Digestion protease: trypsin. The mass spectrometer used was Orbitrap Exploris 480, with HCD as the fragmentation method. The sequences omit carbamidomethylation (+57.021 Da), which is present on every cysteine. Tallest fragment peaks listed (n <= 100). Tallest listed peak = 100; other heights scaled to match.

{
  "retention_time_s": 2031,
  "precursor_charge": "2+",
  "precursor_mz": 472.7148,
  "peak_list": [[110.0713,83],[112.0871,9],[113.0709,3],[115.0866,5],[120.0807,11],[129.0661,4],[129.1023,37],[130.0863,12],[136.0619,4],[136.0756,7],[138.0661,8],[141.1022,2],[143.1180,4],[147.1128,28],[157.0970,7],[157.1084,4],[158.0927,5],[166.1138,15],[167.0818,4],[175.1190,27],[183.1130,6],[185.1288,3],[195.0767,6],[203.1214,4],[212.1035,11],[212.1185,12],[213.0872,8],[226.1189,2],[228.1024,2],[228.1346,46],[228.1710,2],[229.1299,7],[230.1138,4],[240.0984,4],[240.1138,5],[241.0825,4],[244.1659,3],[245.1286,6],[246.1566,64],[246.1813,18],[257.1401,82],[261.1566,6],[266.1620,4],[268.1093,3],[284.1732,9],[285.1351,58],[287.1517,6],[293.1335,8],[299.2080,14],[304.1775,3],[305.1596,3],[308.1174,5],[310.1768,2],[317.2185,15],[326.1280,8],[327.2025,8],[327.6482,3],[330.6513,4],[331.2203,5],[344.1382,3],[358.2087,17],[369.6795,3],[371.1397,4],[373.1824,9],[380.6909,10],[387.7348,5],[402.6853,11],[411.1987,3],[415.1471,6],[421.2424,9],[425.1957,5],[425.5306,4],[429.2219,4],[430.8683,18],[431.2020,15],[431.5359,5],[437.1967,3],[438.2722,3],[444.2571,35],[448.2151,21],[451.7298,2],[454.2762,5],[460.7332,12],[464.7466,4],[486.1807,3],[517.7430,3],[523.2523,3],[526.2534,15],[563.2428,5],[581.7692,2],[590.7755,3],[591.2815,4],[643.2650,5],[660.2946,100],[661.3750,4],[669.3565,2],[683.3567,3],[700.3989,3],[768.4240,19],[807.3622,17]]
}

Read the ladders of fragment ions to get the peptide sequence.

Precursor (2+) at m/z 472.7148: neutral mass 943.415 Da.

y-ion ladder, read starting at the C-terminus, from H2O plus a proton (19.018):
y1 175.1190: +156.1012 = R
y2 246.1566: +71.0376 = A
y4 448.2151: +202.0585 = a gap (could be A + M, or D + S, in either order)
y5 563.2428: +115.0277 = D
y6 660.2946: +97.0518 = P
y7 807.3622: +147.0676 = F
How far from the last y ion to MH+? 137.06 = H

So far the sequence reads HFPD<202.0585>AR, with masses in place of the unread parts.

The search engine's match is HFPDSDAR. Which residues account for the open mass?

The gap of 202.0585 is SD, calculated 202.059.
Peptide mass: 943.415 Da (calculated).

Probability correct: 0.99
Assigned peaks: 110.0713 (imm(H)), 112.0871 (imm(R-NH3)), 120.0807 (imm(F)), 157.1084 (y1-H2O), 158.0927 (y1-NH3), 175.1190 (y1), 213.0872 (int PD), 229.1299 (y2-NH3), 245.1286 (int FP), 246.1566 (y2), 257.1401 (a2), 285.1351 (b2), 330.6513 (y6++), 415.1471 (int PDSD), 448.2151 (y4), 486.1807 (int PDSDA), 563.2428 (y5), 643.2650 (y6-NH3), 660.2946 (y6), 807.3622 (y7)